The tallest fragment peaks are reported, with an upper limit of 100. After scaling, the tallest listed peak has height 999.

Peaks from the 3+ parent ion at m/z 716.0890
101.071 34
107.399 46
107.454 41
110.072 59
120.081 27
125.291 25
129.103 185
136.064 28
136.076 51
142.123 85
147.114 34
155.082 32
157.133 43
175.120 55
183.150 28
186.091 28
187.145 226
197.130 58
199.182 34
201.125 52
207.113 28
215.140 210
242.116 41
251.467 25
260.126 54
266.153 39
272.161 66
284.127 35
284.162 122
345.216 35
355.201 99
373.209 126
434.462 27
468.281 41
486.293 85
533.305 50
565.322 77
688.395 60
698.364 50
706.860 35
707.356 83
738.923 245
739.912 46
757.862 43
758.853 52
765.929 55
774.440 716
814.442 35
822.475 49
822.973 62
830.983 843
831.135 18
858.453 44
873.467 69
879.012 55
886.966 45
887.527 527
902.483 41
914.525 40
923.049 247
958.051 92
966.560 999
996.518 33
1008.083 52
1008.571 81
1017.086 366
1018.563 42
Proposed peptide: ITSALIATNLLLNKDRFSR [0.99]
Calculated mass: 2145.2270 Da | Error: +8.5 ppm | Bonds covered: 10 of 18 | Protein match: Pterin binding enzyme (DEACI_1429, A0A8S0XB51) | Protein's organism: Acididesulfobacillus acetoxydans | Observed mass: 2145.245 Da | Order taken from the database: N9-D15, R16-S18
Explained peaks:
120.081 → Imm-F
175.120 → y1
187.145 → a2
197.130 → b2-18
215.140 → b2
242.116 → internal TSA-18
260.126 → internal TSA
272.161 → internal SAL
284.162 → b3-18
345.216 → a4
355.201 → b4-18
373.209 → b4
468.281 → b5-18
486.293 → b5
565.322 → y4
688.395 → y11^2+
738.923 → y12^2+
765.929 → y13-17^2+
774.440 → y13^2+
822.475 → y14-17^2+
822.973 → y14-17^2+ M+1
830.983 → y14^2+
879.012 → y15-17^2+
887.527 → y15^2+
914.525 → y16-17^2+
923.049 → y16^2+
958.051 → y17-17^2+
966.560 → y17^2+
1008.083 → y18-18^2+
1008.571 → y18-17^2+
1017.086 → y18^2+

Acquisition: Sample from Acididesulfobacillus acetoxydans. Sample conditions: strain: DSM 29876; material: cells; medium: anoxic basal medium with glycerol and yeast extract; time: mid-exponential phase; treatment: nitrate as electron acceptor (20 mM nitrate). The proteins had been digested by trypsin. Mass spectrometer: Orbitrap Exploris 480. Fragmentation method: HCD.